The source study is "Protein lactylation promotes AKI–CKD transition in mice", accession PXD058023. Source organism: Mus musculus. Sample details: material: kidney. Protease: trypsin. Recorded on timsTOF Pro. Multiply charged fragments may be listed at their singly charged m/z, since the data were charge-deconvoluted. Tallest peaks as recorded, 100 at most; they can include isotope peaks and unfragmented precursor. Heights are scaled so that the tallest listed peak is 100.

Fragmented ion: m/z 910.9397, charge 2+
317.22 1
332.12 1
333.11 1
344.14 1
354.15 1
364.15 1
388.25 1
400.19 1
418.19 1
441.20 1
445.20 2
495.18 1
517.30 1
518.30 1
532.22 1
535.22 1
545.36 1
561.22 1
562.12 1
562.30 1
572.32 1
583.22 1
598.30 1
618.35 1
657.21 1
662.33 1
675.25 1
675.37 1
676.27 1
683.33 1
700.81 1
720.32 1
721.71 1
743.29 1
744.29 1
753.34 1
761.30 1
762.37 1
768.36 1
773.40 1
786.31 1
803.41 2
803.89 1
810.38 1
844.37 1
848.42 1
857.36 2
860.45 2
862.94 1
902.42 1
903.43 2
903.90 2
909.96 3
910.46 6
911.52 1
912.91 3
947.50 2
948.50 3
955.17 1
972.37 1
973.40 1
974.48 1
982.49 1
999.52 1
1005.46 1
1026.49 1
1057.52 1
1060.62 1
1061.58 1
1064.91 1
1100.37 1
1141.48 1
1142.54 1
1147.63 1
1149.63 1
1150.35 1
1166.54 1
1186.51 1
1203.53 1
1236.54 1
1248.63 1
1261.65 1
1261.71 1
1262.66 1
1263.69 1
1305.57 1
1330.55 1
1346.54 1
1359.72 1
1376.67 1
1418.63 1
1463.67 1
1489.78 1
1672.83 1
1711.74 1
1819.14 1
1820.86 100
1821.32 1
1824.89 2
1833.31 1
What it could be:
* SEDLDNSIDK(+86.04)TEAGIK | speculative
Fragment annotation: 947.50 is y8 | 857.36 is b8-NH3 | 445.20 is b4 | 1489.78 is y13 | 761.30 is b7 | 1203.53 is b10 | 902.42 is parent-NH3++ | 1376.67 is y12 | 317.22 is y3 | 618.35 is y6 | 1261.65 is y11 | 972.37 is b9-NH3 | 743.29 is b7-H2O | 1262.66 is y11 13C | 1186.51 is b10-NH3 | 1147.63 is y10 | 517.30 is y5 | 388.25 is y4